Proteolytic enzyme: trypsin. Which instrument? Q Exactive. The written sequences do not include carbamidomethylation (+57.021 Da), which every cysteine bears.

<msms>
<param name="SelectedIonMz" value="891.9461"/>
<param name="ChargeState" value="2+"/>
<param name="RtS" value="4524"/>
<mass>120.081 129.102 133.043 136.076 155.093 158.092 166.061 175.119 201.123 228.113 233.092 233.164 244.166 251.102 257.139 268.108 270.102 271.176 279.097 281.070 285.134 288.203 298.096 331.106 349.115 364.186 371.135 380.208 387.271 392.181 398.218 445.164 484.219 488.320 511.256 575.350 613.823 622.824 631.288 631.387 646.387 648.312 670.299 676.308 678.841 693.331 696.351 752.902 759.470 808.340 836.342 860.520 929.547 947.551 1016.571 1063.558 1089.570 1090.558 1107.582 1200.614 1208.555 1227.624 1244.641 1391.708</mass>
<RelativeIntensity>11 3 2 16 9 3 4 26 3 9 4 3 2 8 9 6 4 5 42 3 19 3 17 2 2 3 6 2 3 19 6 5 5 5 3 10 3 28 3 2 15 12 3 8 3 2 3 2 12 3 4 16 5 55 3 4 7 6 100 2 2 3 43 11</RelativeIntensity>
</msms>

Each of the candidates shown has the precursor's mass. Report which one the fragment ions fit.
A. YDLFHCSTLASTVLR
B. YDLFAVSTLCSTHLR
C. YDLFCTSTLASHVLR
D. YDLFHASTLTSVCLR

YDLFHCSTLASTVLR, labeled A.

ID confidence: 0.99
Peak assignments:
ion	m/z
y10+	1107.58
y9+	947.55
y11+	1244.64
b2+	279.10
y11++	622.82
y1+	175.12
internal FH	285.13
b3+	392.18
internal HC	298.10
y8+	860.52
immonium Y	136.08
y6+	646.39
y7+	759.47
a5+	648.31
y12+	1391.71
immonium F	120.08
y5+	575.35
internal FH-CO	257.14
a2+	251.10
b5+	676.31
y10-H2O+	1089.57
y10-NH3+	1090.56
internal LFH	398.22
y2-NH3+	271.18
y9-H2O+	929.55
internal FHC	445.16
y4+	488.32
internal HC-CO	270.10
b6+	836.34
y2+	288.20
y1-NH3+	158.09
y3+	387.27
a3+	364.19
y11-H2O++	613.82
y11-NH3+	1227.62
a6+	808.34
internal TV	201.12
y13++	752.90
internal CST-H2O	331.11
internal CST	349.12
immonium C(cam)	133.04